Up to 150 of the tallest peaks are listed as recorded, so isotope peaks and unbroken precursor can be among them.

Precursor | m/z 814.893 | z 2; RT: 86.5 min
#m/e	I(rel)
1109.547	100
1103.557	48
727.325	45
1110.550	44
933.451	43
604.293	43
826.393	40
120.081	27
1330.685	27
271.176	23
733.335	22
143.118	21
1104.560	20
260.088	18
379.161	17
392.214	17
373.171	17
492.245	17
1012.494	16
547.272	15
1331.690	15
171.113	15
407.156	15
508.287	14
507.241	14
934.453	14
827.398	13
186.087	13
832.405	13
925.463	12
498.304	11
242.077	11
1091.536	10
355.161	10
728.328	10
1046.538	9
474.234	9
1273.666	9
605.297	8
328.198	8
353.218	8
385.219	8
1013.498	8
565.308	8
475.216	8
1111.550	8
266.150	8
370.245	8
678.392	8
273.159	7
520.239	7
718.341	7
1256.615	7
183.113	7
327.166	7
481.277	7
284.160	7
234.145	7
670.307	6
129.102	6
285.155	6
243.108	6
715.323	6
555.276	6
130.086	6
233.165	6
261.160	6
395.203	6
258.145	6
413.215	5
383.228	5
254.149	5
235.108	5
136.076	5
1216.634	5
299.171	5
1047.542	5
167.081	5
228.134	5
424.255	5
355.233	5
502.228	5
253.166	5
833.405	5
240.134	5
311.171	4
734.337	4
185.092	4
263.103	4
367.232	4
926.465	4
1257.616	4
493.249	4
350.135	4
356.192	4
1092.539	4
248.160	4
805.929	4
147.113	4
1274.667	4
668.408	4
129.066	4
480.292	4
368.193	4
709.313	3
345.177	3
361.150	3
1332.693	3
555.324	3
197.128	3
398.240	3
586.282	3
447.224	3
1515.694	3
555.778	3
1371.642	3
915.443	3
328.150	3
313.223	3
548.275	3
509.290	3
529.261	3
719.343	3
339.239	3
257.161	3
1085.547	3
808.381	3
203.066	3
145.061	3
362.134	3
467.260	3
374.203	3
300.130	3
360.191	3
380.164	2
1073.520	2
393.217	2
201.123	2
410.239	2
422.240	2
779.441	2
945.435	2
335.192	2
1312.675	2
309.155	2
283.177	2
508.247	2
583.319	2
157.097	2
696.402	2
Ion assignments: y(1) +K at 147.113; y(2) +T at 248.160; y(3) +S at 335.192; y(4) +G at 392.214; y(5) +D at 507.241; y(6) +Y at 670.307; y(7) +G at 727.325; y(8) +V at 826.393; y(9) +V at 925.463; y(10) +S at 1012.494; y(11) +P at 1109.547; y(11)++ at 555.276; y(12) +F at 1256.615; y(13) +D at 1371.642; y(15) +GS at 1515.694; b(2) +IG at 171.113; b(3) +S at 258.145; b(4) +D at 373.171; b(5) +F at 520.239; y(1)-H2O at 129.102; y(1)-NH3 at 130.086; y(4)-H2O at 374.203; y(7)-H2O at 709.313; y(8)-H2O at 808.381; y(11)-H2O at 1091.536; b(3)-H2O at 240.134; b(4)-H2O at 355.161; b(5)-H2O at 502.228; a(2) at 143.118; a(4) at 345.177; a(5) at 492.245; int GSD-H2O at 242.077; int GSD at 260.088; int PSV-H2O at 266.150; int PSV at 284.160; int SDF at 350.135; int PSVV at 383.228; int GSDF at 407.156; imm F at 120.081; imm Y at 136.076; y(4) M+1 at 393.217; a(5) M+1 at 493.249; y(5) M+1 at 508.247; y(11)++ M+1 at 555.778; y(7) M+1 at 728.328; y(8) M+1 at 827.398; y(9) M+1 at 926.465; y(10) M+1 at 1013.498; y(11)-H2O M+1 at 1092.539; y(11) M+1 at 1110.550; y(11) M+2 at 1111.550; y(12) M+1 at 1257.616
Peptide candidates:
- IGSDFPSVVGYDGSTK (99%)
Modified residues: none
Theoretical neutral mass: 1627.7730 Da
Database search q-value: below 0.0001
Protein match: Presequence protease, mitochondrial (pitrm1, A0A8C4IBN6)
Location: 368-383
Protein's organism: Dicentrarchus labrax
Neutral mass: 1627.771 Da
Order not fixed by the main ion series: none

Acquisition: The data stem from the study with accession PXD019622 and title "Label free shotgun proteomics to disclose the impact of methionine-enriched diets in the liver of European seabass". Organism(s): Dicentrarchus labrax. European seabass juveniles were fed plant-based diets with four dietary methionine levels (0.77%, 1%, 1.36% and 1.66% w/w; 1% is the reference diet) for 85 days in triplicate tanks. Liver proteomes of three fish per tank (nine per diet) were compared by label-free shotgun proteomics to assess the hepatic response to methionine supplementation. Experimental condition: material: liver; time: 85 days of feeding. The peptides result from digestion with trypsin. These spectra were measured on Q Exactive.